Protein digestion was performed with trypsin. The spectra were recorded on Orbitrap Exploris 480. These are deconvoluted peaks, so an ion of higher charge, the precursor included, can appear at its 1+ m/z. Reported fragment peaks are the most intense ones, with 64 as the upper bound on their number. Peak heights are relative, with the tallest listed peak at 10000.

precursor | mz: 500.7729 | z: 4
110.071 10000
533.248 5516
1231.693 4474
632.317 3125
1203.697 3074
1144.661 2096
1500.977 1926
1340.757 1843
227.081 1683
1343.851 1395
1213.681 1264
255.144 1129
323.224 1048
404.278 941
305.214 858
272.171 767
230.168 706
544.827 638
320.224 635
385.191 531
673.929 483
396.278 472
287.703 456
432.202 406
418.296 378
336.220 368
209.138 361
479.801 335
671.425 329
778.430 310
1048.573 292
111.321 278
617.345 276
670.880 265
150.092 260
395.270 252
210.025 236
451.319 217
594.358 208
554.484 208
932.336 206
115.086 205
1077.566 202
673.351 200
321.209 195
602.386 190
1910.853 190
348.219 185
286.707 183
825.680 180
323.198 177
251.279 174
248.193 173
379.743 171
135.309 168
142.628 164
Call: [+304.2071]-LRPSLSEGSHVTC[+57.0215]PR [99%]
Molecular formula: C78[13C]7H143N25[15N]2O26S
Matched intensity: 65%
Bond coverage: 10 of 14
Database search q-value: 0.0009
Residues the ladder does not order: P3-S4, L5-S6, E7-G8, P14-R15
Peak identities: [(272.171, "y2"), (432.202, "y3"), (533.248, "y4"), (632.317, "y5"), (385.191, "y6^2"), (418.296, "b1"), (287.703, "b2^2"), (379.743, "b4^2"), (479.801, "b6^2"), (1144.661, "b8"), (1231.693, "b9"), (255.144, "y2-17"), (1213.681, "b9-18"), (1203.697, "a9"), (110.071, "immonium H"), (305.214, "intact tag")]